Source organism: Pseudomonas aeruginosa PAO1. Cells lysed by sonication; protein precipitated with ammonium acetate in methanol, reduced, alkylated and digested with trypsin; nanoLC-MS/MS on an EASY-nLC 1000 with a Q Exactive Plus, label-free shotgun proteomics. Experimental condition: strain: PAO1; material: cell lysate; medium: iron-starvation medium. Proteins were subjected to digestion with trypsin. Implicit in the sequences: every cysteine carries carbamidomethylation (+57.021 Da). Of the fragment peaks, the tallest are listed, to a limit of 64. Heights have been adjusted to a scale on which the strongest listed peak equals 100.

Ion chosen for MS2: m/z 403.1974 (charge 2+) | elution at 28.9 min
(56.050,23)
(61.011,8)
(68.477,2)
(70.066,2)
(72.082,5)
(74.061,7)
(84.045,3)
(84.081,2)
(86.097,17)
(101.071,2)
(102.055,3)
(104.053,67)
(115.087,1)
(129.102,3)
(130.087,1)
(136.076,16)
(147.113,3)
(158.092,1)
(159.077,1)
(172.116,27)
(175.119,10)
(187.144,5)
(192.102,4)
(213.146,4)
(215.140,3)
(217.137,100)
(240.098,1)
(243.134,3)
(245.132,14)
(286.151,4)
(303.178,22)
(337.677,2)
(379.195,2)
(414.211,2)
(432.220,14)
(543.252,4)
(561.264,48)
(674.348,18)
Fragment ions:
- y1, 175.119
- y4, 432.220
- y5, 561.264
- y6, 674.348
- y6 2+, 337.677
- b2, 245.132
- y1-NH3, 158.092
- y2-H2O, 286.151
- y4-H2O, 414.211
- y5-H2O, 543.252
- a2, 217.137
- LE-CO internal, 215.140
- LE internal, 243.134
- immonium E-H2O, 84.045
- immonium L/I, 86.097
- immonium E, 102.055
- immonium M, 104.053
Proposed peptide: MLEAGER
Match confidence: very strong, 98%
Modified residues: none | Theoretical neutral mass: 804.3800 Da | Matched intensity: 69% | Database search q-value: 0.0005 | Neutral mass: 804.380 Da